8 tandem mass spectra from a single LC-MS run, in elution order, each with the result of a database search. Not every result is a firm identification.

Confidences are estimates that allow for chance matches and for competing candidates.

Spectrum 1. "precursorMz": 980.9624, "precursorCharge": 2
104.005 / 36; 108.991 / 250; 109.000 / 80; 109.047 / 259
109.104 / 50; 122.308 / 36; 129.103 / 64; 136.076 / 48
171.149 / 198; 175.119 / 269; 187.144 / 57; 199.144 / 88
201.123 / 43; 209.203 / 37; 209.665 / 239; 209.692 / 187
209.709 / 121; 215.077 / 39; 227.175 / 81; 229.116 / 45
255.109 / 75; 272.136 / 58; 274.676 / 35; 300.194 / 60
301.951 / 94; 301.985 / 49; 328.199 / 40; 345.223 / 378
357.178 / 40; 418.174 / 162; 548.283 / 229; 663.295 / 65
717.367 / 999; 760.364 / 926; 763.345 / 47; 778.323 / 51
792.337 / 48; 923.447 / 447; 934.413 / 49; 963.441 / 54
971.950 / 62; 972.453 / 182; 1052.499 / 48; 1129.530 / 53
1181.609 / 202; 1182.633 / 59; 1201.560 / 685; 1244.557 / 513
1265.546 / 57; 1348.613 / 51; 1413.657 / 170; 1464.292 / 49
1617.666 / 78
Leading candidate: DRYIPDGNTPDGWEGLR
Conf.: firm, 99%
Precursor error: +1.4 ppm
Intensity explained: 64%
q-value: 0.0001
Labelled peaks: 717.367 y6, 760.364 b6, 1201.560 y11, 1244.557 b11, 923.447 y16^2+, 345.223 y3, 175.119 y1, 548.283 b4, 972.453 prec-17^2+, 1413.657 y13, 418.174 b3-17, 255.109 b2-17, 971.950 prec-18^2+, 272.136 b2, 1129.530 b10, 136.076 Imm-Y, 328.199 y3-17

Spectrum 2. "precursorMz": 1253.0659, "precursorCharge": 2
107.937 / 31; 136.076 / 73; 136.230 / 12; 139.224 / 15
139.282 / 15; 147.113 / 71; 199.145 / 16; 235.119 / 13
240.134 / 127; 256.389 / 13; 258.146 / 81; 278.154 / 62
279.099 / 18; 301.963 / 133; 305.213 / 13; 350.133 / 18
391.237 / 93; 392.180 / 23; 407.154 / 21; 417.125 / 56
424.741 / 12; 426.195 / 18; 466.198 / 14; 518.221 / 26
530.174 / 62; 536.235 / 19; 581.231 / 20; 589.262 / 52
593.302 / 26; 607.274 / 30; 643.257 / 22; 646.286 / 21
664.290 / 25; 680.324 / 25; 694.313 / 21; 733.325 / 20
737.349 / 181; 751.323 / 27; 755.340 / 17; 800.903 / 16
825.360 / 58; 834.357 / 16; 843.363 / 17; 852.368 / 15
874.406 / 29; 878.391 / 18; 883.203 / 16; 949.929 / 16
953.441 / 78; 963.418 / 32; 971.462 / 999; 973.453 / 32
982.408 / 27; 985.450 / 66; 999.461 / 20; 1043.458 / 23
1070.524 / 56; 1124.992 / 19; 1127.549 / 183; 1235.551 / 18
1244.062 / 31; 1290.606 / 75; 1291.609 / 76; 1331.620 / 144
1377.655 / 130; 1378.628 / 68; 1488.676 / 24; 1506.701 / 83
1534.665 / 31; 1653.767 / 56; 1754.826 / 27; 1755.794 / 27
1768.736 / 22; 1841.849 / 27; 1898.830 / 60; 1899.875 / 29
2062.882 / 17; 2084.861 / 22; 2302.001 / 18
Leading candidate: GSIYDAGSTFESYGVPHGSSDLMK
Conf.: firm, 99%
Precursor error: +0.3 ppm
Intensity explained: 74%
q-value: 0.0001
Organism: Arabidopsis thaliana
Labelled peaks: 971.462 y9, 1127.549 y11, 737.349 y7, 1377.655 y13, 240.134 b3-18, 391.237 y3, 1506.701 y14, 258.146 b3, 953.441 y9-18, 1291.609 y12 isotope, 1290.606 y12, 136.076 Imm-Y, 147.113 y1, 985.450 y19^2+, 278.154 y2, 1898.830 y18, 1653.767 y15, 1070.524 y10, 589.262 b6-18, 1244.062 prec-18^2+, 1534.665 b15, 607.274 b6, 874.406 y8, 1841.849 y17, 1754.826 y16, 751.323 b8, 518.221 b5-18, 593.302 y5, 680.324 y6, 664.290 b7, 1488.676 y14-18, 392.180 internal IYD, 646.286 b7-18, 407.154 internal YDAG, 733.325 b8-18, 999.461 b10, 581.231 internal PHGSSD, 536.235 b5, 279.099 internal YD, 350.133 internal YDA, 834.357 b9-18, 949.929 y18^2+, 852.368 b9, 235.119 internal PH

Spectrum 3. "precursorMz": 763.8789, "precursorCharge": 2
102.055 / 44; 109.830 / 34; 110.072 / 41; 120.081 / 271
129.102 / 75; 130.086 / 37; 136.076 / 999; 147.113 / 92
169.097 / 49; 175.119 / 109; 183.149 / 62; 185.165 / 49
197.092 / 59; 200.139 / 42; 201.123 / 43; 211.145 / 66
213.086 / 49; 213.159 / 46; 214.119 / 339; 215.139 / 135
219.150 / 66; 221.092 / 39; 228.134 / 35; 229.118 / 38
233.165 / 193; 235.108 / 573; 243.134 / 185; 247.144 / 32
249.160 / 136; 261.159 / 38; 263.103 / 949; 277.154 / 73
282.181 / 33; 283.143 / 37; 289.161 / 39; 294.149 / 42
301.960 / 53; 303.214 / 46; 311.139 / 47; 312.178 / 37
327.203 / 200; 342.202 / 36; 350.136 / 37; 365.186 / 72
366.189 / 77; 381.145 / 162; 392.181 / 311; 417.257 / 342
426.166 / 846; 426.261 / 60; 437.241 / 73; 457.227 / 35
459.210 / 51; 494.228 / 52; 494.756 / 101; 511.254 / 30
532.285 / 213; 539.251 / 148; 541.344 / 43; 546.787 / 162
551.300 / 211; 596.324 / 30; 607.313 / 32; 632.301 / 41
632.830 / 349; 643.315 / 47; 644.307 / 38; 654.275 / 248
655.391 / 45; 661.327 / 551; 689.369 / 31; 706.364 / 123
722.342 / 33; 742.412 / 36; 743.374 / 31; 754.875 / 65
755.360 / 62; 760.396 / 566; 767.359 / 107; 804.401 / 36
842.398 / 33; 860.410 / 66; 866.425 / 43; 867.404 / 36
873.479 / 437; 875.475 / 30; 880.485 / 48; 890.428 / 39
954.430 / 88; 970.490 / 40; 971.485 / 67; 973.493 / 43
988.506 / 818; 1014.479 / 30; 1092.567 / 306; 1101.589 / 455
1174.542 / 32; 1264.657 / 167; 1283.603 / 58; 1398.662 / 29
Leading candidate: DFYLDLVEDNRK
Conf.: firm, 99%
Precursor error: +1.3 ppm
Intensity explained: 72%
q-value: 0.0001
Labelled peaks: 136.076 Imm-Y, 263.103 b2, 426.166 b3, 988.506 y8, 235.108 a2, 760.396 y6, 661.327 y5, 1101.589 y9, 873.479 y7, 632.830 y10^2+, 417.257 y3, 392.181 internal YLD, 120.081 Imm-F, 654.275 b5, 532.285 y4, 551.300 y9^2+, 1264.657 y10, 539.251 b4, 249.160 internal YL-28, 706.364 y11^2+, 767.359 b6, 494.756 y8^2+, 147.113 y1, 129.102 y1-18, 277.154 internal YL, 437.241 y7^2+, 971.485 y8-17, 754.875 prec-18^2+, 755.360 prec-17^2+, 185.165 internal LV-28, 311.139 internal FY, 643.315 y5-18, 303.214 y2, 213.159 internal LV, 102.055 Imm-E, 201.123 internal LD-28, 866.425 b7, 970.490 y8-18, 229.118 internal LD, 130.086 y1-17, 283.143 internal FY-28, 342.202 internal LDL, 457.227 internal DLVE, 743.374 y6-17, 511.254 a4
Another precursor seems to contribute: IETDLSEMIEAM[Oxidation]K, 2+, precursor 763.36. Ions: 243.134 b2, 294.149 y2, 365.186 y3, 459.210 b4, 494.228 y4, 607.313 y5, 954.430 y8

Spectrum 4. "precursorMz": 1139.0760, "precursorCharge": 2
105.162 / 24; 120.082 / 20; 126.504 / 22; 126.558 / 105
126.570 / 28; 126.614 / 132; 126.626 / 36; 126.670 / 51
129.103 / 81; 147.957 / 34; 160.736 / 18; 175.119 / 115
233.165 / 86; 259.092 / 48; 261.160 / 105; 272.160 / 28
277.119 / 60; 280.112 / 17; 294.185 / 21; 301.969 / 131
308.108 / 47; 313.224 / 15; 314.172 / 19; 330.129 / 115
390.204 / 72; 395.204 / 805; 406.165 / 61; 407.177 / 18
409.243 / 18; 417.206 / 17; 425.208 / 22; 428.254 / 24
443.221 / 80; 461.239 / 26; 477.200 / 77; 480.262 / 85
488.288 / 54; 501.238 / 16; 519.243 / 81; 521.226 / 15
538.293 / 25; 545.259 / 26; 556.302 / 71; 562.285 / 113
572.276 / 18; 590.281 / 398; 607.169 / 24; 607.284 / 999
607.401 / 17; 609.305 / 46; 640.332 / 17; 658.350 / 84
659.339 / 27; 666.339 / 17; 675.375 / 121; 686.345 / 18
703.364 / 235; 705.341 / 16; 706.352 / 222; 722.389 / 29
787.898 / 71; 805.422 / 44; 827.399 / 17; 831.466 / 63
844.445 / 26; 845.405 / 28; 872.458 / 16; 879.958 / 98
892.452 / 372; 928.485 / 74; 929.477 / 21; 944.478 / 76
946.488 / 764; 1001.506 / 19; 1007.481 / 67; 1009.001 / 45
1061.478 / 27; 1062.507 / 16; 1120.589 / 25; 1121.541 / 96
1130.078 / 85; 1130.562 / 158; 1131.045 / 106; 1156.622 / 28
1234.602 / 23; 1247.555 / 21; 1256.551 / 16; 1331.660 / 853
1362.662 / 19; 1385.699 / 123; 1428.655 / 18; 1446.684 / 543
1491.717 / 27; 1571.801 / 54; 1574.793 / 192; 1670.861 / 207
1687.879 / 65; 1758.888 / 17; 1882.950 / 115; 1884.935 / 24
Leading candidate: LFEEALKDPLNDSVVPDGYR
Conf.: firm, 99%
Precursor error: +2.2 ppm
Intensity explained: 81%
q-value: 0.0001
Labelled peaks: 607.284 y5, 1331.660 y12, 395.204 y3, 946.488 b8, 1446.684 y13, 590.281 b5, 892.452 y8, 703.364 b6, 706.352 y6, 1670.861 b15, 1574.793 y14, 1130.562 prec-17^2+, 1385.699 b12, 675.375 a6, 1882.950 b17, 175.119 y1, 330.129 internal EEA, 562.285 a5, 261.160 b2, 879.958 y16^2+, 1121.541 y10, 233.165 a2, 1130.078 prec-18^2+, 519.243 b4, 477.200 internal FEEA, 944.478 y17^2+, 928.485 b8-18, 390.204 b3, 787.898 y14^2+, 1007.481 y9, 1687.879 y15, 831.466 b7, 406.165 internal FEE, 277.119 internal FE, 1571.801 b14, 259.092 internal EE, 1009.001 y18^2+, 805.422 y7, 1156.622 b10, 844.445 y15^2+, 428.254 internal ALKD, 1234.602 y11, 929.477 b8-17, 120.082 Imm-F, 314.172 internal EAL, 1428.655 y13-18, 572.276 b5-18, 666.339 y12^2+, 1758.888 y16, 501.238 b4-18, 313.224 internal ALK
Another precursor seems to contribute: SLAAEESVEFDVEVDNSGRPK, 2+, precursor 1139.55. Ions: 272.160 b3, 872.458 y8, 1001.506 y9, 1362.662 y12, 1491.717 y13

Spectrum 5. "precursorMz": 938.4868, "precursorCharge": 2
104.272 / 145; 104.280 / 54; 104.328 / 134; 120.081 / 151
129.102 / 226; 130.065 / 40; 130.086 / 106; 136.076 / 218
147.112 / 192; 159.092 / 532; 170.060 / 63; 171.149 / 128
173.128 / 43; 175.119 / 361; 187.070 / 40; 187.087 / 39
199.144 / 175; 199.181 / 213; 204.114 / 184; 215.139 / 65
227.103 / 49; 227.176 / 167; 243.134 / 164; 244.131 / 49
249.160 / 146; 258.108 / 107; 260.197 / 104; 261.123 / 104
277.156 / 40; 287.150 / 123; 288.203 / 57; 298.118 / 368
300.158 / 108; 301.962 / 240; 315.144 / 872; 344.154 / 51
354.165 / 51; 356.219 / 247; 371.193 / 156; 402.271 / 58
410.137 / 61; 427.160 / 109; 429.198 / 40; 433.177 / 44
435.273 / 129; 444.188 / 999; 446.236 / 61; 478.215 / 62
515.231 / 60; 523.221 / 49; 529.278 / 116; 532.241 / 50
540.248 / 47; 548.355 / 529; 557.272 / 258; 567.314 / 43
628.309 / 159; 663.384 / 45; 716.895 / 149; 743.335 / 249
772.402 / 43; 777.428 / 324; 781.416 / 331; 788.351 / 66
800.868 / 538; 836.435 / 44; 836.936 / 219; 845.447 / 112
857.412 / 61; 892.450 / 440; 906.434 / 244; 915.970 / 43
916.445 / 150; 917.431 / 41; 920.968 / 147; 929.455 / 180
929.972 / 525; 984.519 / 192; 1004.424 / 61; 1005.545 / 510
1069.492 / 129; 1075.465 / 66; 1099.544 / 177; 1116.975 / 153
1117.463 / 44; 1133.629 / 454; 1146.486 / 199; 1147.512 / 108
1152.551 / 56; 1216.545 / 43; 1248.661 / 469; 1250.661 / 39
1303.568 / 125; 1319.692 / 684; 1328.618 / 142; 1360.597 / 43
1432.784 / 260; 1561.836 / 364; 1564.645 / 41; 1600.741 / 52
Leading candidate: WQEIADKIDNDLFIR
Conf.: firm, 99%
Precursor error: +3.4 ppm
Intensity explained: 64%
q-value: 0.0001
Labelled peaks: 444.188 b3, 315.144 b2, 1319.692 y11, 159.092 Imm-W, 548.355 y4, 929.972 prec-17^2+, 1005.545 y8, 1248.661 y10, 1133.629 y9, 892.450 y7, 298.118 b2-17, 1561.836 y13, 175.119 y1, 781.416 y13^2+, 777.428 y6, 1432.784 y12, 557.272 b4, 743.335 b6, 836.936 y14-17^2+, 984.519 b8, 1099.544 b9, 243.134 internal EI, 628.309 b5, 371.193 internal QEI, 120.081 Imm-F, 716.895 y12^2+, 1328.618 b11, 435.273 y3, 287.150 a2, 529.278 a4, 845.447 y14^2+, 427.160 b3-17, 300.158 internal IAD, 258.108 internal QE, 215.139 internal EI-28, 288.203 y2, 244.131 internal DK, 540.248 b4-17, 663.384 y5, 836.435 y14-18^2+, 772.402 y13-18^2+, 567.314 y9^2+, 187.070 internal AD, 429.198 internal EIAD
Another precursor seems to contribute: VVIGM[Oxidation]DVAASEFYSEDK, 2+, precursor 938.44. Ions: 147.112 y1, 199.144 b2, 478.215 y4, 788.351 y6, 1004.424 y8, 1075.465 y9, 1360.597 y12, 1564.645 y14

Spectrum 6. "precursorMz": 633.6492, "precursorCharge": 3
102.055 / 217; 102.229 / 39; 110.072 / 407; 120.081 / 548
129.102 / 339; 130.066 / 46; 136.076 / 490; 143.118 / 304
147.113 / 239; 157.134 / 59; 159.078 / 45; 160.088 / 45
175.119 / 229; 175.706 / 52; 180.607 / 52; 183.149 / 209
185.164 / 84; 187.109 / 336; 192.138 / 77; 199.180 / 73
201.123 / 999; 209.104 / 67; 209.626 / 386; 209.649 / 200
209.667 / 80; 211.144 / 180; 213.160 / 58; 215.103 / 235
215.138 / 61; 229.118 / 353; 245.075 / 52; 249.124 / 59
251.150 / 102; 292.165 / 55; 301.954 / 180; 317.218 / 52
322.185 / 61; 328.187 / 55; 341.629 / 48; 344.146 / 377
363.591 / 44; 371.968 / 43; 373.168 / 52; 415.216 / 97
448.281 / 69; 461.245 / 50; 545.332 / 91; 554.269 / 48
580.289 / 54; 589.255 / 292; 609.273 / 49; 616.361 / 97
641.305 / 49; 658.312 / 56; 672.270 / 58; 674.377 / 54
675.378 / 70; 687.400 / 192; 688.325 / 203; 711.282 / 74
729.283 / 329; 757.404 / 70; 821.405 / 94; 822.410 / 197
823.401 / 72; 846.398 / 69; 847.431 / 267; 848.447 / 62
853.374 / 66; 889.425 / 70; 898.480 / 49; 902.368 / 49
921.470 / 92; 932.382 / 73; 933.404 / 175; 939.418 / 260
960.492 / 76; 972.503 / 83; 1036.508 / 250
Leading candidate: HFEEEGPILC[Carbamidomethyl]AALDGLK
Conf.: firm, 99%
Precursor error: +0.7 ppm
Intensity explained: 28%
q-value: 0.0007
Labelled peaks: 120.081 Imm-F, 110.072 Imm-H, 129.102 y1-18, 729.283 b6, 847.431 y8, 939.418 b8, 147.113 y1, 102.055 Imm-E, 687.400 y7, 616.361 y6, 415.216 y4-17, 545.332 y5, 711.282 b6-18, 672.270 b5, 317.218 y3

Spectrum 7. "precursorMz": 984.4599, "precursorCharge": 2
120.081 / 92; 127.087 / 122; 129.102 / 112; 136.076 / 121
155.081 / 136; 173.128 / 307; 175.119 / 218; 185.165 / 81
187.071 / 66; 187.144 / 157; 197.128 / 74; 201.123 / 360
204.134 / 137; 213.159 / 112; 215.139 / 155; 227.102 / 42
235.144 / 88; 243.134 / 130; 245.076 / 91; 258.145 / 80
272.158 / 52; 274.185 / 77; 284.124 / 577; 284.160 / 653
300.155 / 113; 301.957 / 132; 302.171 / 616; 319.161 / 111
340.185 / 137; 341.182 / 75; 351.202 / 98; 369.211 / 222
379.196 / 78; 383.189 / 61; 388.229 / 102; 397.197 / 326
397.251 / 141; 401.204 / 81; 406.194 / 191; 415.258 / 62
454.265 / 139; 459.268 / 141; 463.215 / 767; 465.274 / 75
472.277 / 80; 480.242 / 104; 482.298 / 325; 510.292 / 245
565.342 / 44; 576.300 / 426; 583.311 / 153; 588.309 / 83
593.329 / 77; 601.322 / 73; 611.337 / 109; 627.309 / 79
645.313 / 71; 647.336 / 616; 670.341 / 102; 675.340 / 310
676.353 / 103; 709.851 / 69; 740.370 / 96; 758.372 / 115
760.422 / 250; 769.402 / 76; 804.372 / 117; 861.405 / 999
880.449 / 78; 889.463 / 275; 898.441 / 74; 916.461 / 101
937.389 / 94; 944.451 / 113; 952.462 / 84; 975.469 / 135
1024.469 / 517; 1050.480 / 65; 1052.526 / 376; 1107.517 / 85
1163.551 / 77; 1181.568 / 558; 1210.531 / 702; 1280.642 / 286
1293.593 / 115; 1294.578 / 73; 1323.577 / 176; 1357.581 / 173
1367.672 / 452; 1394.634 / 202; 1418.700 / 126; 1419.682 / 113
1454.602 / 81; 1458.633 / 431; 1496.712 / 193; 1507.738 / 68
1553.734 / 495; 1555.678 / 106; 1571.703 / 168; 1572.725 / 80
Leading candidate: VLEATMIC[Carbamidomethyl]IDNSEWMR
Conf.: fair, 75%
Labelled peaks: 1458.633 b13-18, 175.119 y1, 1323.577 y10, 213.159 b2, 1555.678 y12, 937.389 y7, 185.165 a2, 1454.602 y11, 627.309 b6-18, 1050.480 y8
Another precursor seems to contribute: SLTLGESVEYEIALGSDGK, 2+, precursor 984.49. Ions: 201.123 b2, 204.134 y2, 302.171 b3, 319.161 y3, 406.194 y4, 415.258 b4, 463.215 y5, 472.277 b5, 576.300 y6, 601.322 b6, 647.336 y7, 760.422 y8, 889.463 y9, 916.461 b9, 1052.526 y10, 1181.568 y11, 1280.642 y12, 1367.672 y13, 1496.712 y14, 1553.734 y15

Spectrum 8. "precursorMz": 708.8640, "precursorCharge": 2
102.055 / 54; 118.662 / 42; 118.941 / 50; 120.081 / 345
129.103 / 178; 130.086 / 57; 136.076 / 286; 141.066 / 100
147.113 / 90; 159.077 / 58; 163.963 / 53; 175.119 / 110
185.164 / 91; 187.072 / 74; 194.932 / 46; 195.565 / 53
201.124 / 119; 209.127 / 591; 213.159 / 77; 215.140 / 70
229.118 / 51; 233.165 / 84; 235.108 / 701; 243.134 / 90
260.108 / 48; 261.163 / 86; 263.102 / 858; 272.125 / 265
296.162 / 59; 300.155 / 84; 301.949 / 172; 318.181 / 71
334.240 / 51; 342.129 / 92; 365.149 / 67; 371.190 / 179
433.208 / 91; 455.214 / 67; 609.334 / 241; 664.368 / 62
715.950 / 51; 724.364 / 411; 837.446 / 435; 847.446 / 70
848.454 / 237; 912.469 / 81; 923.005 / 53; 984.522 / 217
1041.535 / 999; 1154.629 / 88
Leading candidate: DFIGFIDAVYTR
Conf.: firm, 99%
Precursor error: +3.5 ppm
Intensity explained: 61%
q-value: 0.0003
Labelled peaks: 1041.535 y9, 263.102 b2, 235.108 a2, 837.446 y7, 724.364 y6, 120.081 Imm-F, 136.076 Imm-Y, 609.334 y5, 984.522 y8, 201.124 internal ID-28, 175.119 y1, 433.208 b4, 1154.629 y10, 300.155 internal IDA, 187.072 internal DA, 318.181 internal FIG, 159.077 internal DA-28, 229.118 internal ID

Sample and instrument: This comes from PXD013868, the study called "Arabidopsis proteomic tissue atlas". The sample is from Arabidopsis thaliana. Experimental condition: strain: Columbia-0; genotype: wild type. Enzymatic digestion was performed using trypsin. Fragmentation: HCD; instrument: Q Exactive HF.